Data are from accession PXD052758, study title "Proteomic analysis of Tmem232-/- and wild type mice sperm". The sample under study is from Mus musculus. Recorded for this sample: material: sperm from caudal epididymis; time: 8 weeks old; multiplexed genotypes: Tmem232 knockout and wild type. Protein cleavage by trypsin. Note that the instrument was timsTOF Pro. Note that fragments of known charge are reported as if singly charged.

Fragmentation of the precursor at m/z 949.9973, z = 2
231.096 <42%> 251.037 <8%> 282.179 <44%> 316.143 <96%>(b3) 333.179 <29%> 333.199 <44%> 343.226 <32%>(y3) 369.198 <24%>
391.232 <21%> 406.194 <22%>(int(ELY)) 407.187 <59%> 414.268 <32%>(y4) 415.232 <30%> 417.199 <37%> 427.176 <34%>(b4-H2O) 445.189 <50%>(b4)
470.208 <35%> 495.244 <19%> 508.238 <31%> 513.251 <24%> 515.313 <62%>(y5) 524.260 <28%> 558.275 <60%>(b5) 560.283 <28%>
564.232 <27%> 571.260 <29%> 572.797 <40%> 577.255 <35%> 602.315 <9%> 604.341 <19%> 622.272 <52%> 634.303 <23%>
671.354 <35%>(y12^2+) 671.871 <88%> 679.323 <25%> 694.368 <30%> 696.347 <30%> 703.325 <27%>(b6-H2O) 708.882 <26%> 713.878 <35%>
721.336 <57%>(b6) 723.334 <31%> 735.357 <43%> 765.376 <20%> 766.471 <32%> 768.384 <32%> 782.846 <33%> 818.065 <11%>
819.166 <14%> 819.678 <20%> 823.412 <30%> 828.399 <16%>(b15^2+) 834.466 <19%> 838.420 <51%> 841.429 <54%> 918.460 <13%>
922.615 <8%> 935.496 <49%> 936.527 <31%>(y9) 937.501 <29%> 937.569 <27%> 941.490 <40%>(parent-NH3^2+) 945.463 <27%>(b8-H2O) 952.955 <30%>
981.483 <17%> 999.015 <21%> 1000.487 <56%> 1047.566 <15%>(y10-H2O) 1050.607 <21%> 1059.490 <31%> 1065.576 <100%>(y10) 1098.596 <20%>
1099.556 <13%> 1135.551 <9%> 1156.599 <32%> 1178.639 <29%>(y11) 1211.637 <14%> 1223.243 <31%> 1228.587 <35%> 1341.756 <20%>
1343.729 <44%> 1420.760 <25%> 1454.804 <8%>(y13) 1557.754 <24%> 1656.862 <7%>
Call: DVTELYLEGNHLTAVPK
Assignment confidence: highly likely, 90%
Modified residues: none | Formula: C85H135N21O28 | Theoretical neutral mass: 1897.9785 Da | Share of listed intensity explained: 29% | Backbone bonds with an ion: 10 of 16 | Protein match: Slit homolog 3 protein (Slit3, Q9WVB4) | Measured neutral mass: 1897.980 Da